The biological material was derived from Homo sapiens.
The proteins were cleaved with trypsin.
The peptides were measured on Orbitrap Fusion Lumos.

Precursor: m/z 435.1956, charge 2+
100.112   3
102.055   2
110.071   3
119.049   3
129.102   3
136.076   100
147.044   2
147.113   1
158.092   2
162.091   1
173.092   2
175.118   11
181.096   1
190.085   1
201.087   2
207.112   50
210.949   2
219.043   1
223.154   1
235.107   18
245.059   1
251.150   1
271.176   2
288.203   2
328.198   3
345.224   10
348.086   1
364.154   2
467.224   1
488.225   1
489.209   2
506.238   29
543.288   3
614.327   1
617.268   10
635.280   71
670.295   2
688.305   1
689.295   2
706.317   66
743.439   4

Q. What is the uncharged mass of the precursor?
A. The m/z less the proton mass (1.00728), all multiplied by 2, is 868.377 Da.

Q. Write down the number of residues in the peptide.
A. A total of 7 residues.

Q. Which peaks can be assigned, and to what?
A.
102.055  immonium E
136.076  immonium Y
158.092  y1-NH3
173.092  AE-CO internal
175.118  y1
201.087  AE internal
207.112  a2
219.043  C[Carboxymethyl]G internal
235.107  b2
271.176  y2-NH3
288.203  y2
328.198  y3-NH3
345.224  y3
348.086  EC[Carboxymethyl]G internal
364.154  b3
488.225  y4-H2O
489.209  y4-NH3
506.238  y4
617.268  y5-H2O
635.280  y5
688.305  y6-H2O
689.295  y6-NH3
706.317  y6

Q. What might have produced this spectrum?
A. {"YAEC[Carboxymethyl]GLR": "almost certain, 99%"}

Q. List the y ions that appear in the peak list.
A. y1, y2, y3, y4, y5 and y6.

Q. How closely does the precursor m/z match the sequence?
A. Calculated m/z: 435.1947; error: +2.0 ppm.

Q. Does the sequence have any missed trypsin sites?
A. None were missed.

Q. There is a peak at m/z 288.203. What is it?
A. The signal at m/z 288.203 is annotated y2: the last 2 residues (LR), charge 1+.